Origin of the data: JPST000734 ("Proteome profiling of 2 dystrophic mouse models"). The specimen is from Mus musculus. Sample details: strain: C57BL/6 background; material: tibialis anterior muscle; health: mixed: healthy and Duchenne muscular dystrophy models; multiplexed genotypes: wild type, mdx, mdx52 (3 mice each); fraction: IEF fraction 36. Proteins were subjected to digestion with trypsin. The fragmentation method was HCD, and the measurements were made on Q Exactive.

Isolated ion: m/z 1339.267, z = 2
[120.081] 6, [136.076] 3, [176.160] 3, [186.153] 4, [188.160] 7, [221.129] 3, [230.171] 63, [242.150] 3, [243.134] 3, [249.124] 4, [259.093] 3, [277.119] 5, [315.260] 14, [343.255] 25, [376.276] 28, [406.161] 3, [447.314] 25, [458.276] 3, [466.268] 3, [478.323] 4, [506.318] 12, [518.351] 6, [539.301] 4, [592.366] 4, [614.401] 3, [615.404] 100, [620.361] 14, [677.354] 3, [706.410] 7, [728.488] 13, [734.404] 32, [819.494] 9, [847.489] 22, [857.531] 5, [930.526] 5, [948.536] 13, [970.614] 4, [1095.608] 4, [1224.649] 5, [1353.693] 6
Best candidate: [TMT6plex]-LYNNITFEELGALLEIPAAK[TMT6plex] (confidence 99%)
Mods: a TMT 6/10/11-plex tag on the N-terminus and a TMT 6/10/11-plex tag on K20 | Formula: C119[13C]8H203N25[15N]2O35 | Bond coverage: 16 of 19 | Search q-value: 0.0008 | Taxon: Mus musculus | Order taken from the database: L10-L13
Matched peaks:
615.404: y4+
230.171: cleaved tag
734.404: b4+
376.276: y1+
343.255: b1+
447.314: y2+
847.489: b5+
315.260: a1+
620.361: b3+
948.536: b6+
728.488: y5+
506.318: b2+
819.494: a5+
706.410: a4+
120.081: Imm-F
518.351: y3+
1353.693: b9+
277.119: int FE
930.526: b6-H2O+
1224.649: b8+
857.531: y6+
1095.608: b7+
249.124: int TF
478.323: a2+
592.366: a3+
970.614: y7+
242.150: int LGA
136.076: Imm-Y
406.161: int FEE
259.093: int EE
243.134: int EL
221.129: int TF-CO